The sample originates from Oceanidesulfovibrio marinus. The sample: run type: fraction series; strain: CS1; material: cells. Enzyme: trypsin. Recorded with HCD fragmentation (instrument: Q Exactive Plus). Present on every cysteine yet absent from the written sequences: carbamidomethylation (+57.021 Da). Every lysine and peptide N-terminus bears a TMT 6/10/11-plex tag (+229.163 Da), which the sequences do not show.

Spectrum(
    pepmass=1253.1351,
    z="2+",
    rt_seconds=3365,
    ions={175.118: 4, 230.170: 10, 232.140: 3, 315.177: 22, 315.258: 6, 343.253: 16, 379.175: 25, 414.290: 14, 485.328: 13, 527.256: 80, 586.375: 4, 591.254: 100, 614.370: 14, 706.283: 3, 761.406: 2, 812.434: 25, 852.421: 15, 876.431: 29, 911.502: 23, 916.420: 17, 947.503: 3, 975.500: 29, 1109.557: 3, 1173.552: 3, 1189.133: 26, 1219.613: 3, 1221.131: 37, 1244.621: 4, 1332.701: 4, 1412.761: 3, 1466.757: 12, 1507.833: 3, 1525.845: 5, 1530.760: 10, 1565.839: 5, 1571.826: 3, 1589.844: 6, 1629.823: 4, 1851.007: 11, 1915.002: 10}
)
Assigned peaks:
  175.12 y1
  232.14 y2
  379.18 y3
  591.25 y5
  706.28 y6
  916.42 y8
  1173.55 y11
  1530.76 y14
  1629.82 y15
  343.25 b1
  414.29 b2
  485.33 b3
  614.37 b4
  761.41 b5
  876.43 b6
  975.50 b7
  1219.61 b9
  1332.70 b10
  1589.84 b13
  1915.00 b16
  315.18 y3-CH4SO
  527.26 y5-CH4SO
  852.42 y8-CH4SO
  1109.56 y11-CH4SO
  1466.76 y14-CH4SO
  812.43 b6-CH4SO
  911.50 b7-CH4SO
  1412.76 b12-CH4SO
  1525.85 b13-CH4SO
  1571.83 b13-H2O
  1851.01 b16-CH4SO
  315.26 a1
  586.38 a4
  947.50 a7
  1221.13 prec-CH4SO(2+)
  1244.62 prec-NH3(2+)
  230.17 intact tag
Sequences that fit:
  LAAEM[Oxidation]DVPFLGSIPIDPDM[Oxidation]GR, probability 99%
Molecular formula: C107[13C]4H178N25[15N]O35S2
Theoretical neutral mass: 2504.2494 Da
Precursor error: +2.5 ppm
Intensity explained: 95%
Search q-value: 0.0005
Precursor neutral mass: 2504.256 Da
Stretches of unproven order: P8-F9, G11-I13, P14-I15, P17-D18